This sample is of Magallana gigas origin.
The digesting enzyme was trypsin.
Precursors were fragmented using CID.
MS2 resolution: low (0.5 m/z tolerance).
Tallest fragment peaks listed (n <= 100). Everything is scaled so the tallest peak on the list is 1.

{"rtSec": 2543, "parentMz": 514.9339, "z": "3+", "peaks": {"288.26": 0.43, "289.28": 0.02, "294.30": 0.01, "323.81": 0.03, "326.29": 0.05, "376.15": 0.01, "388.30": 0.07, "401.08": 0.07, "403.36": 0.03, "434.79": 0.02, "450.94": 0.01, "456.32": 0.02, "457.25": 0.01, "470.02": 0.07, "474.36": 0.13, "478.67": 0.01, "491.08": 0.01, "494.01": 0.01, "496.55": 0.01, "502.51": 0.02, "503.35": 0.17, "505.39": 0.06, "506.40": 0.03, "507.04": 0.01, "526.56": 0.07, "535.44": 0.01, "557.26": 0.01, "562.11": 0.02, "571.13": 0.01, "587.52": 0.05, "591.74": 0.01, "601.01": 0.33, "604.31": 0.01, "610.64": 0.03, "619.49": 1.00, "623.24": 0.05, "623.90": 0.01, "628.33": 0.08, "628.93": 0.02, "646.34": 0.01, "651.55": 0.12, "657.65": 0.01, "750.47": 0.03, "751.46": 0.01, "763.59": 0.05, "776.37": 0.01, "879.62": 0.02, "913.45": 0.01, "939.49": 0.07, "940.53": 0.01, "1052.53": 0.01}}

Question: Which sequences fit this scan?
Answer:
1. QLTPSHEYIADLR: almost certain

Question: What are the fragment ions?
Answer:
* 288.26 = y2
* 403.36 = y3
* 474.36 = y4
* 587.52 = y5
* 750.47 = y6
* 601.01 = y10^2
* 651.55 = y11^2
* 628.33 = b11^2
* 326.29 = b3-NH3
* 323.81 = b6-H2O^2
* 388.30 = b7-H2O^2
* 939.49 = b8-NH3
* 619.49 = b11-H2O^2
* 751.46 = y6+i
* 940.53 = b8-NH3+i

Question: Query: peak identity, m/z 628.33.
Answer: m/z 628.33, ion b11^2, the first 11 residues (QLTPSHEYIAD), charge 2+.

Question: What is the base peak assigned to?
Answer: The peak at m/z 619.49 belongs to b11-H2O^2, i.e. the first 11 residues (QLTPSHEYIAD), charge 2+ after loss of water.

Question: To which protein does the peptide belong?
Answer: Saccharopine dehydrogenase (NAD(+), L-glutamate-forming) (A0A8W8LL21), residues 501 to 513.

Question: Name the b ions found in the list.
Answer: b11.